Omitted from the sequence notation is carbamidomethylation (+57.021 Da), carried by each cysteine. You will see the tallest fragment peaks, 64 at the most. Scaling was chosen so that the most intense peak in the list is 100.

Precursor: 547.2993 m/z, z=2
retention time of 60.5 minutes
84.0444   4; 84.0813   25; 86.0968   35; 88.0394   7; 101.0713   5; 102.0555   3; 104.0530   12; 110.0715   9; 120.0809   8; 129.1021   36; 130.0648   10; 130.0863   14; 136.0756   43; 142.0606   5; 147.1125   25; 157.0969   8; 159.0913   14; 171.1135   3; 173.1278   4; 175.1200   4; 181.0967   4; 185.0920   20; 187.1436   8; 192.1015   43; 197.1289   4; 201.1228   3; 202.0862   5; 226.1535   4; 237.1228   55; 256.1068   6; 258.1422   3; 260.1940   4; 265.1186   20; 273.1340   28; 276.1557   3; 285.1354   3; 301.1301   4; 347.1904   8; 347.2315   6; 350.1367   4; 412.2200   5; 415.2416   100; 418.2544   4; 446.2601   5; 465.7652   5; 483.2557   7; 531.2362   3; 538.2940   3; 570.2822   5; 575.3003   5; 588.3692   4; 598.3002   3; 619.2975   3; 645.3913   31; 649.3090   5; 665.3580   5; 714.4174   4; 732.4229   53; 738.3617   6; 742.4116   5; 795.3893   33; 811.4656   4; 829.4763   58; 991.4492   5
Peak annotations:
y1 +K	147.1125
y2 +L	260.1940
y3 +S	347.2315
y6 +GLA	588.3692
y7 +G	645.3913
y8 +S	732.4229
y9 +P	829.4763
y9++	415.2416
y10++ +T	465.7652
b2 +YT	265.1186
y1-H2O	129.1021
y1-NH3	130.0863
y8-H2O	714.4174
y9-H2O	811.4656
a2	237.1228
precursor-H2O++	538.2940
internal-PS-CO	157.0969
internal-GL	171.1135
internal-SL-CO	173.1278
internal-PS	185.0920
internal-SL	201.1228
internal-PSGGL	412.2200
internal-PSGGLA	483.2557
imm(K-NH3)	84.0813
imm(L/I)	86.0968
imm(Y)	136.0756
Call: YTPSGGLASLK
Assignment confidence: high
Calculated mass: 1092.5815 Da
Explained intensity: 66%
Bonds covered: 8 of 10
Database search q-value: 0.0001
Source protein: Aminotransferase (BATR1942_09045, A0ABM5LXR9)
Protein positions: 63-73
Protein's organism: Bacillus atrophaeus
Order taken from the database: G6-A8
Further peaks fit a co-eluting peptide: NWGYEVAEK/2 at m/z 548.26, with y2 276.1557, b2 301.1301, y3 347.1904, y4 446.2601, y5 575.3003, y6 738.3617, y7 795.3893

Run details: Sample species: Bacillus atrophaeus ATCC 9372. Recorded for this sample: strain: ATCC 9372; material: spores; extract: SDS-PAGE single band, trypsin digest. Enzyme: trypsin. The peptides were measured on Q Exactive HF.